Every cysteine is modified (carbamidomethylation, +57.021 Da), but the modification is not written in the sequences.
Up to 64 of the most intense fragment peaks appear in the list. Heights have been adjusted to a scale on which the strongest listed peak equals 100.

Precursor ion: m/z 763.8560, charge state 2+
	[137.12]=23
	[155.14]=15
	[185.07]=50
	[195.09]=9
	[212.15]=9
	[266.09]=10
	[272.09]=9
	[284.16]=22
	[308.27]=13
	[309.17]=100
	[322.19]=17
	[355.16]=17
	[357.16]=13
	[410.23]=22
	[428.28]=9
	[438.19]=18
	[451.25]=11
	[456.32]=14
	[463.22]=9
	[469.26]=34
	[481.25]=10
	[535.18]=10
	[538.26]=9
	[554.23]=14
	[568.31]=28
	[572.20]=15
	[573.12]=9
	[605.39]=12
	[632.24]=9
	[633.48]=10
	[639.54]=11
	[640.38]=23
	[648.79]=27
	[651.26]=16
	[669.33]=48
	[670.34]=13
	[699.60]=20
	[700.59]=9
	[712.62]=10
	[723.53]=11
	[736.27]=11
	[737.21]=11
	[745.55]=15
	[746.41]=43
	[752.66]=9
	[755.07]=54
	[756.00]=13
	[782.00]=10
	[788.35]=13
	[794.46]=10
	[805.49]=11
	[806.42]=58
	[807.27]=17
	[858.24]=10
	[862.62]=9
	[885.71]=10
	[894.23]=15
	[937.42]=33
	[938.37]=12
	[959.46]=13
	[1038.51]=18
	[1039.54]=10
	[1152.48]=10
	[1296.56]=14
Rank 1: ETSGNTMHTVFHR(+10)
Assignment confidence: 99%
Not ruled out: none
PTMs: a heavy SILAC label on R13
Monoisotopic mass: 1525.6971 Da
Mass error: +0.2 ppm
Cleavages seen: 12 of 12
Protein match: Gametogenetin-binding protein 2 (GGNBP2, Q9H3C7)
Protein positions: 562-574
Protein's organism: Homo sapiens
Precursor neutral mass: 1525.697 Da
Order taken from the database: none
Fragment ions: 185.07 is y1 | 322.19 is y2 | 357.16 is b4-H2O | 451.25 is y3-H2O | 469.26 is y3 | 568.31 is y4 | 572.20 is b6-H2O | 605.39 is y10++ | 648.79 is y11++ | 669.33 is y5 | 670.34 is y5 isotope | 699.60 is y12++ | 755.07 is prec-H2O++ | 806.42 is y6 | 807.27 is y6 isotope | 858.24 is b8 | 937.42 is y7 | 938.37 is y7 isotope | 959.46 is b9 | 1038.51 is y8 | 1039.54 is y8 isotope | 1152.48 is y9 | 1296.56 is y11

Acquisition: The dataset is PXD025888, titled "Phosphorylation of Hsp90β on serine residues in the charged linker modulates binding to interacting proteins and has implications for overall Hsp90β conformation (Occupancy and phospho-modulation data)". This sample is of Homo sapiens origin. Measured on Orbitrap Fusion. Fragment tolerance: 0.5 m/z.